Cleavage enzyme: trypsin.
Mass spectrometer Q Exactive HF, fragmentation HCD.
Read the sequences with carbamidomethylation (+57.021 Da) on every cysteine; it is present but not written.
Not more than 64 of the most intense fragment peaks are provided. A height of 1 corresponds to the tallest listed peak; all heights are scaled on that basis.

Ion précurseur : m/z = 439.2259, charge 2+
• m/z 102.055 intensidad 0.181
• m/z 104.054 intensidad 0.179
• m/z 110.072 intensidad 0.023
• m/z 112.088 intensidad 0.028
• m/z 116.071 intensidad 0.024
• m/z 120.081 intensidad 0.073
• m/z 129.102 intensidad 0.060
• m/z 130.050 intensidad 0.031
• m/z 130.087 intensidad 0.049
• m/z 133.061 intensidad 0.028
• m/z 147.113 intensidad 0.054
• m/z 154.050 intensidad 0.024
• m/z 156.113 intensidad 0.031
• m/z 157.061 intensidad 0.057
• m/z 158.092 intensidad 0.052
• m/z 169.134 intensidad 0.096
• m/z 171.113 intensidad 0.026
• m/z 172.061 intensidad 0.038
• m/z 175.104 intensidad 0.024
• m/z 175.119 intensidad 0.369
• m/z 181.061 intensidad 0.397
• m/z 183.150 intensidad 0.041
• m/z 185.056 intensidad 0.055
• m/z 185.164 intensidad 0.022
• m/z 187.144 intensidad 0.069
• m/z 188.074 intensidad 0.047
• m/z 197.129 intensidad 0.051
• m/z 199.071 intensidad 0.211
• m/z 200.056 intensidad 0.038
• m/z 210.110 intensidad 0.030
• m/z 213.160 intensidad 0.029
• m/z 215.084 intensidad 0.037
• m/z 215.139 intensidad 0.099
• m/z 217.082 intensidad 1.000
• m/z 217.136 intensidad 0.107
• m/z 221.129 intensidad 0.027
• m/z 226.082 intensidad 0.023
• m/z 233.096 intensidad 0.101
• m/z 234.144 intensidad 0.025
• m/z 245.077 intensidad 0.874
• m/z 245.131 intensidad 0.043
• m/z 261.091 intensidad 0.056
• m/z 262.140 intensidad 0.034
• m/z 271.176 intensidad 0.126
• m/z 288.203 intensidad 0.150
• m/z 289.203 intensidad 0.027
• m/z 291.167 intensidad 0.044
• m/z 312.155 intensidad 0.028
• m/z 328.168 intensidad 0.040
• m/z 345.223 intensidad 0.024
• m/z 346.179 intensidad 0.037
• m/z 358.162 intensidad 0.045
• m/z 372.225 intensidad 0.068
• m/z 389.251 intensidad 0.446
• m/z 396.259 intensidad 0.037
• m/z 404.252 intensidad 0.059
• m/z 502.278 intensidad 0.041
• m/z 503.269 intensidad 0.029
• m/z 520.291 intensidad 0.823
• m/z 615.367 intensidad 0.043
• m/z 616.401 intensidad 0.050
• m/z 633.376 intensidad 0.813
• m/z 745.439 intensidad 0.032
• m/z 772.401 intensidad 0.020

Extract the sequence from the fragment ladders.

At charge 2+, a precursor m/z of 439.2259 gives a neutral mass of 876.437 Da.

Stepping through the y ions from the C-terminus, beginning from water plus a proton (19.018):
y1 175.119: +156.101 = R
y2 288.203: +113.084 = L/I
y3 389.251: +101.048 = T
y4 520.291: +131.040 = M
y5 633.376: +113.085 = L/I
Subtract the last y ion from the whole peptide (MH+): 244.07 = a gap that could be D + E, or M(+15.99) + P

b ions in order from the N-terminus, measured from a proton (1.007):
b2 245.077: +244.070 = a gap that could be D + E, or M(+15.99) + P
b3 358.162: +113.085 = L/I

So far the sequence reads <244.070>LMTLR, with masses in place of the unread parts. I and L are not distinguished.

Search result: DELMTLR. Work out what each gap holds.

DE accounts for the 244.070 gap (calc. 244.070).
Peptide mass: 876.438 Da (calculated).

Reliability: 98%
Peak identities: a2 at 217.082; b2 at 245.077; y4 at 520.291; y5 at 633.376; y3 at 389.251; y1 at 175.119; imm(E) at 102.055; imm(M) at 104.054; y2 at 288.203; y2-NH3 at 271.176; int. LM-CO at 217.136; int. MT at 233.096; int. TL at 215.139; int. TL-CO at 187.144; y3-NH3 at 372.225; y1-NH3 at 158.092; int. TL-H2O at 197.129; b3 at 358.162; int. LM at 245.131; y5-H2O at 615.367; y4-H2O at 502.278; int. LMT-H2O at 328.168; int. MT-H2O at 215.084; int. LMT at 346.179; y4-NH3 at 503.269; imm(R-NH3) at 112.088